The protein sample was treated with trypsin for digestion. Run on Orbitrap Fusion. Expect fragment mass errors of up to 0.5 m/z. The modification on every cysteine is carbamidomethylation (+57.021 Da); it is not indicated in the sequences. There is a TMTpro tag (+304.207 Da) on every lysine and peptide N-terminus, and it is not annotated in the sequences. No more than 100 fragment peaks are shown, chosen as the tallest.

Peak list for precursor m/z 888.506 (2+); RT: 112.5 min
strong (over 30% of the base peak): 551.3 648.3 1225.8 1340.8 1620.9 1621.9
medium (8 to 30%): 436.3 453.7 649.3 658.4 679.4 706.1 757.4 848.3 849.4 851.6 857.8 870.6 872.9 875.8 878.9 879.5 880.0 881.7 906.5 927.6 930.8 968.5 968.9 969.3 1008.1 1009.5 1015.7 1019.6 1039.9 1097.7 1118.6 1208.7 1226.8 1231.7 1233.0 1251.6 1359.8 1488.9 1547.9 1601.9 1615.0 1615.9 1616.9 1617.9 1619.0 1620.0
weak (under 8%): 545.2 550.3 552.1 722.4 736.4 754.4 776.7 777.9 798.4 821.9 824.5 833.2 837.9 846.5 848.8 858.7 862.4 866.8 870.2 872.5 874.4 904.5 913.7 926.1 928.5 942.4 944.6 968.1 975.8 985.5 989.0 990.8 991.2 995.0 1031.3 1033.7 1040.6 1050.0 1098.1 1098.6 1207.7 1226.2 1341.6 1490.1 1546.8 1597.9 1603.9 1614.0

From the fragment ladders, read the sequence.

The precursor m/z of 888.506 at charge 2+ translates to a neutral mass of 1774.997 Da.

y series, read from the C-terminus, beginning at water plus a proton (19.018):
y? 545.2: +526.2 = a stretch of undetermined residues
y? 658.4: +113.2 = L/I
y? 757.4: +99.0 = V
y? 870.6: +113.2 = L/I
y? 927.6: +57.0 = G
y? 1040.6: +113.0 = L/I
y? 1097.7: +57.1 = G
y? 1225.8: +128.1 = Q
y? 1340.8: +115.0 = D
Delta mass, final y ion to intact peptide (MH+): 435.2 = M with the terminal +304.21

b ladder from the N-terminus, baseline proton = 1.007:
b1 436.3: +435.3 = M with the terminal +304.21
b2 551.3: +115.0 = D
b3 679.4: +128.1 = Q
b4 736.4: +57.0 = G
b5 849.4: +113.0 = L/I
b6 906.5: +57.1 = G
b7 1019.6: +113.1 = L/I
b8 1118.6: +99.0 = V
b9 1231.7: +113.1 = L/I
b10 1359.8: +128.1 = Q
b11 1488.9: +129.1 = E
b12 1601.9: +113.0 = L/I
From the end of the b ladder to the whole peptide (MH+, less water): 156.1 = R

The match is the peptide MDQGLGLVLQELR. Its calculated mass is 1774.994 Da. The masses do not tell L from I, so that choice is not read from the ladders.

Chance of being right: 99%
Assigned peaks:
436.3: b1
545.2: y4
551.3: b2
552.1: b2 iso1
658.4: y5
679.4: b3
736.4: b4
757.4: y6
849.4: b5
870.6: y7
879.5: precursor-18^2
906.5: b6
927.6: y8
928.5: y8 iso1
1019.6: b7
1040.6: y9
1097.7: y10
1118.6: b8
1207.7: y11-18
1208.7: y11-17
1225.8: y11
1231.7: b9
1340.8: y12
1341.6: y12 iso1
1359.8: b10
1488.9: b11
1490.1: b11 iso1
1601.9: b12